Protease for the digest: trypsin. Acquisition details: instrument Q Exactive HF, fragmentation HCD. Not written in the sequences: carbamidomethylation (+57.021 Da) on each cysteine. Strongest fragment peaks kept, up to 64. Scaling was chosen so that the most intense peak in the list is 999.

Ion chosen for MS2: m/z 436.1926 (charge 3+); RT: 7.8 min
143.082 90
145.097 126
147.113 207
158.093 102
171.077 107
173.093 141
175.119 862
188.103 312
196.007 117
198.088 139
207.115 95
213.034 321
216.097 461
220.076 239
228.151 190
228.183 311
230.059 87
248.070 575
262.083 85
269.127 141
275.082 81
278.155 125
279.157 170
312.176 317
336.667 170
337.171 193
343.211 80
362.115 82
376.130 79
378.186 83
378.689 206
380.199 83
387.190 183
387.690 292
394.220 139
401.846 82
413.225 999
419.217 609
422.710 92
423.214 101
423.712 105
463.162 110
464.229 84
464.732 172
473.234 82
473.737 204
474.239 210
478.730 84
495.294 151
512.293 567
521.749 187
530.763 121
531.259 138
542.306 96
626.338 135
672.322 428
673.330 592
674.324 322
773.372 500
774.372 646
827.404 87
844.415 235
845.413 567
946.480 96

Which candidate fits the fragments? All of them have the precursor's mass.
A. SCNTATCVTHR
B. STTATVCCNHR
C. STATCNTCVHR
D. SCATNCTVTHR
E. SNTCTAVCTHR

Option A: SCNTATCVTHR.

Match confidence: secure, 99%
Annotated peaks: 145.10 internal TA-CO; 158.09 y1-NH3+; 173.09 internal TA; 175.12 y1+; 188.10 internal NT-CO; 198.09 internal NT-H2O; 207.12 y3++; 216.10 internal NT; 220.08 a2+; 230.06 b2-H2O+; 248.07 b2+; 262.08 internal TC; 275.08 internal CN; 312.18 y2+; 336.67 y5++; 362.12 b3+; 376.13 internal CNT; 378.19 y6-H2O++; 387.19 y6++; 413.23 y3+; 422.71 y7++; 463.16 b4+; 464.23 y8-H2O++; 473.23 y8++; 512.29 y4+; 521.75 y9-NH3++; 672.32 y5+; 773.37 y6+; 844.42 y7+